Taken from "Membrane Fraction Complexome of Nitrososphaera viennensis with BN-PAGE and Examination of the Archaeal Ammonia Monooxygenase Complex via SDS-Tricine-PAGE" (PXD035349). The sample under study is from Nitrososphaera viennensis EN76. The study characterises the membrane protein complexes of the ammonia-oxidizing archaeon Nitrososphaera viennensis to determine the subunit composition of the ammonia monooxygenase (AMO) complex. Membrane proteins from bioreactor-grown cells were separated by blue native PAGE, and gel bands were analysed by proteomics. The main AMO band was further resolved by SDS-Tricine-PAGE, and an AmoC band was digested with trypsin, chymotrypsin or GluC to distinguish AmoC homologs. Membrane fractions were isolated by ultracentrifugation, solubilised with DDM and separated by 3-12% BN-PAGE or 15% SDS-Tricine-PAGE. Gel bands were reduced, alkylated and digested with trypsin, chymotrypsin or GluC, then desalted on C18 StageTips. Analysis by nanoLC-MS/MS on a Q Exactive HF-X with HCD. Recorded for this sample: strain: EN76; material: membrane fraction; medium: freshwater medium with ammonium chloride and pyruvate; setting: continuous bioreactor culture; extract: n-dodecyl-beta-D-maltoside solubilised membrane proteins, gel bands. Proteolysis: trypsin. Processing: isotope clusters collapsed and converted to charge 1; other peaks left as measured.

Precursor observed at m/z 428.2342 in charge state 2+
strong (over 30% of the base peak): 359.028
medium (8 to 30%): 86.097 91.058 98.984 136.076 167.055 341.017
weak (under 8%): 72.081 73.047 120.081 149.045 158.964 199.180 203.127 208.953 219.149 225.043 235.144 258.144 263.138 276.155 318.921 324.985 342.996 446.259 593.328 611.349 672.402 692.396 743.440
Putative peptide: YVFGIEK
ID confidence: 99%
PTMs: none; Molecular formula: C42H62N8O11; Precursor mass error: +0.0 ppm; Intensity explained: 18%; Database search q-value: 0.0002; From protein: Putative beta-lactamase domain protein (NVIE_022830, A0A060HIZ0); Location: 308-314; Taxon: Nitrososphaera viennensis
Annotation:
- 276.155: y2 +EK
- 446.259: y4 +GI
- 593.328: y5 +F
- 692.396: y6 +V
- 263.138: b2 +YV
- 258.144: y2-18
- 235.144: a2
- 72.081: Imm-V
- 86.097: Imm-L/I
- 120.081: Imm-F
- 136.076: Imm-Y